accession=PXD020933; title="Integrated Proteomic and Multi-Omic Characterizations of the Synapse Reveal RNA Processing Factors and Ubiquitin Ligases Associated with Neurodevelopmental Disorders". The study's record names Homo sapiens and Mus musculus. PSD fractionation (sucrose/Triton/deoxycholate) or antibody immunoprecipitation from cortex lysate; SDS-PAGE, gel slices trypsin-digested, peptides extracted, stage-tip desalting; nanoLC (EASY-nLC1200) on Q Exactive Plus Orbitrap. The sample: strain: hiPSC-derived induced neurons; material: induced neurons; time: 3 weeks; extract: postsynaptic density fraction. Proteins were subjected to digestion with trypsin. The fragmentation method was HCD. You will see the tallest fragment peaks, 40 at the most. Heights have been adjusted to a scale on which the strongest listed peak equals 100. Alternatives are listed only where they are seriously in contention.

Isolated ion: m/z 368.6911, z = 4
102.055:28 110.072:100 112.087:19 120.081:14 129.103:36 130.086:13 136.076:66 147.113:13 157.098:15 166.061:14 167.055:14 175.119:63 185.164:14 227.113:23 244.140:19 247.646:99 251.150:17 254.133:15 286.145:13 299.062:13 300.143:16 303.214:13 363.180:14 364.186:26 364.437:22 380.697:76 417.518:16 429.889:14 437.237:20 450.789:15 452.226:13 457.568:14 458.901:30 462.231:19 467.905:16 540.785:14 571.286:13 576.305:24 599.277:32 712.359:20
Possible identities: {"(+26.02)-ASREEIHEYRR": "80%"}
Precursor neutral mass: 1470.735 Da
Peak annotations: 175.119 y1, 247.646 y3^2+, 380.697 y5^2+, 254.133 y5^3+, 437.237 y6^2+, 429.889 y9^3+, 458.901 y10^3+, 599.277 b5, 300.143 b5^2+, 712.359 b6, 452.226 b4-H2O, 157.098 a2, 571.286 a5, 364.186 prec-H2O^4+, 364.437 prec-NH3^4+, 244.140 int. SR, 251.150 int. IH, 102.055 immonium E, 110.072 immonium H, 112.087 immonium R-NH3, 136.076 immonium Y